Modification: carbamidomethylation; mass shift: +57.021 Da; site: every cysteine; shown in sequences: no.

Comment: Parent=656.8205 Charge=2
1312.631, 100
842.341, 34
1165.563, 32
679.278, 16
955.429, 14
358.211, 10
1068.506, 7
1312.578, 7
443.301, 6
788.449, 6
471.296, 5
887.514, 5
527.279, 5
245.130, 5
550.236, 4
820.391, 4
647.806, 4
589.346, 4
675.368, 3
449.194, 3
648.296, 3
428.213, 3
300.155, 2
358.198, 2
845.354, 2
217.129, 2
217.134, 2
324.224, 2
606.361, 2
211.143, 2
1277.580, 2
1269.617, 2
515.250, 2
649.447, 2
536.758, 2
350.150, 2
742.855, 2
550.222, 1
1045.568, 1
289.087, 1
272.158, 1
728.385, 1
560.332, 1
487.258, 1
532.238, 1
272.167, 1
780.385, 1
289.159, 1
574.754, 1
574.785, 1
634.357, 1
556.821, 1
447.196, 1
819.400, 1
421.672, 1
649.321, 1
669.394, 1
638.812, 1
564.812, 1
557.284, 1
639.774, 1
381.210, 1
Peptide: FPLIYETCNR, 99%
Mods: only the fixed ones
Formula: C59H89N15O17S
Cleavages seen: 8 of 9
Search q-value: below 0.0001
Protein match: L-aspartate oxidase (Amuc_1079, B2UR20)
Protein's organism: Akkermansia muciniphila
Observed mass: 1311.626 Da
Order not shown by the fragments: N9-R10
Labelled peaks:
  211.143 internal-PL
  217.134 a2
  245.130 b2
  289.159 y2
  324.224 internal-PLI
  358.211 b3
  421.672 y6^2+
  443.301 a4
  449.194 y3
  471.296 b4
  550.236 y4
  606.361 a5
  634.357 b5
  647.806 prec-H2O^2+
  648.296 prec-NH3^2+
  679.278 y5
  842.341 y6
  955.429 y7
  1068.506 y8
  1165.563 y9
  1312.631 prec

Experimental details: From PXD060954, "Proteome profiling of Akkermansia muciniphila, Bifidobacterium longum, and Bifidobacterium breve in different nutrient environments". The sample material stems from Akkermansia muciniphila ATCC BAA-835. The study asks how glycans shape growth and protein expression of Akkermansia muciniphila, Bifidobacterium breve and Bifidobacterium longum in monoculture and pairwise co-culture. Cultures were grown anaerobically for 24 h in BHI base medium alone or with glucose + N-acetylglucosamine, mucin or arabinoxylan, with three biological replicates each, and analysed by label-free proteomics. The peptides come from proteins digested with trypsin. The mass spectrometer was timsTOF Pro.